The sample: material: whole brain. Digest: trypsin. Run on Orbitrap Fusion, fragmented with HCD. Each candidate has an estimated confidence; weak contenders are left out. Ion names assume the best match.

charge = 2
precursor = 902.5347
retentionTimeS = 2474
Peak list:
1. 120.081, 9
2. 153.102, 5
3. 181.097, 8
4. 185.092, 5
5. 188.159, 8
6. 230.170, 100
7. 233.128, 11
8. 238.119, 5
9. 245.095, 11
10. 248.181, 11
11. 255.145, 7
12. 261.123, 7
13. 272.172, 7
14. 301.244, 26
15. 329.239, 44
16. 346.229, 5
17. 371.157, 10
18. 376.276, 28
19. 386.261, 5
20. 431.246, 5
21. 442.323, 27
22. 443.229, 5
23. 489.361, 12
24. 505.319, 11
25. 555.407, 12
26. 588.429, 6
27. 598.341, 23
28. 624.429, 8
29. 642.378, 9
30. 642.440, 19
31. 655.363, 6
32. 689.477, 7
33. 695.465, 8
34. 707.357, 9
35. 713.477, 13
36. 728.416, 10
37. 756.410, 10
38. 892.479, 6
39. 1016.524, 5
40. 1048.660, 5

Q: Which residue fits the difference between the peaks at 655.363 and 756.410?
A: For a gap of 101.047, the match is threonine (T), with residue mass 101.048.

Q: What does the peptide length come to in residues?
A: Peptide length = 13 residues.

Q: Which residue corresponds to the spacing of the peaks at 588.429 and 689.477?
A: The gap amounts to 101.048; the matching residue is threonine (T) at residue mass 101.048.

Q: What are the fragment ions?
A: [(376.28, "y(1)"), (489.36, "y(2)"), (588.43, "y(3)"), (689.48, "y(4)"), (1048.66, "y(7)"), (329.24, "b(1)"), (386.26, "b(2)"), (598.34, "b(4)"), (655.36, "b(5)"), (756.41, "b(6)"), (1016.52, "b(8)"), (301.24, "a(1)"), (728.42, "a(6)"), (371.16, "int PDGT"), (230.17, "cleaved tag")]

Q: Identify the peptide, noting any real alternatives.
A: [TMT6plex]-VGPDGTPYVTVLK[TMT6plex]
Probability correct: 99%
Alternative assignments: none in contention

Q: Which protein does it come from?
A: Fibroblast growth factor receptor (Fgfr3, A0A0G2K210), residues 292 to 304.

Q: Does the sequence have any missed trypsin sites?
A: The peptide contains none.

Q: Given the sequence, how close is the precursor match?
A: The calculated value is m/z 902.5347, and the resulting error is 0.0 ppm.

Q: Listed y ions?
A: y1, y2, y3, y4 and y7.